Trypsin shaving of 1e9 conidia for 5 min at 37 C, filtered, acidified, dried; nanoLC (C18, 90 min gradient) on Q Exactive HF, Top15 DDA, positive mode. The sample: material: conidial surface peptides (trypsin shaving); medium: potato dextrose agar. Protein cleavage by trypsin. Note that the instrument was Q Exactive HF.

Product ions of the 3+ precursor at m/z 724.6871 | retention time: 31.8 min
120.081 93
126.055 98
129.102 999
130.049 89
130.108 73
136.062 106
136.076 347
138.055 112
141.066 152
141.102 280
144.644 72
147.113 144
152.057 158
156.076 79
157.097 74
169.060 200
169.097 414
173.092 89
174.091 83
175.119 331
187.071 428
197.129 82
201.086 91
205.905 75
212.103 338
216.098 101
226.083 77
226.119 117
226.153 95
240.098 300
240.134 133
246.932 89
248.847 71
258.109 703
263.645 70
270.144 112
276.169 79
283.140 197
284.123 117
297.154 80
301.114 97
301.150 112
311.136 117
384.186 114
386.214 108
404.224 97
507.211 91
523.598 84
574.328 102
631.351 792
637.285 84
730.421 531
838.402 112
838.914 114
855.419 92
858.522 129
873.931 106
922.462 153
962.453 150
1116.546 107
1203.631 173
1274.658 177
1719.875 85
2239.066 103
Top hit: EGAAPATNGEASEEKVGGLQTR
Confidence: secure, 99%
Close rivals: -
PTMs: none; Elemental formula: C88H146N28O36; Monoisotopic mass: 2171.0455 Da; Explained intensity: 65%; Bond coverage: 14 of 21; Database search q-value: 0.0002; From protein: DSBA-like thioredoxin domain-containing protein (IFM60648_07507, A0ABQ1AT18); Location: 122-143; Observed mass: 2171.039 Da; Residues whose order the peaks leave open: E1-G2, T7-E10, S12-E14, G18-L19
Peak identities: y1 175.119, y2 276.169, y3 404.224, y5 574.328, y6 631.351, y7 730.421, y8 858.522, y11 1203.631, y12 1274.658, y16 2+ 838.402, y17 2+ 873.931, y18 2+ 922.462, b2 187.071, b3 258.109, y3-H2O 386.214, b2-H2O 169.060, b3-H2O 240.098, b4-H2O 311.136, internal VG-CO 129.102, internal AP-CO 141.102, internal VG 157.097, internal AP 169.097, internal AT 173.092, internal EA 201.086, internal TN 216.098, internal AAP 240.134, internal PAT 270.144, internal GAAP 297.154, internal NGE 301.114, internal PATN 384.186, internal VG-CO 13C 130.108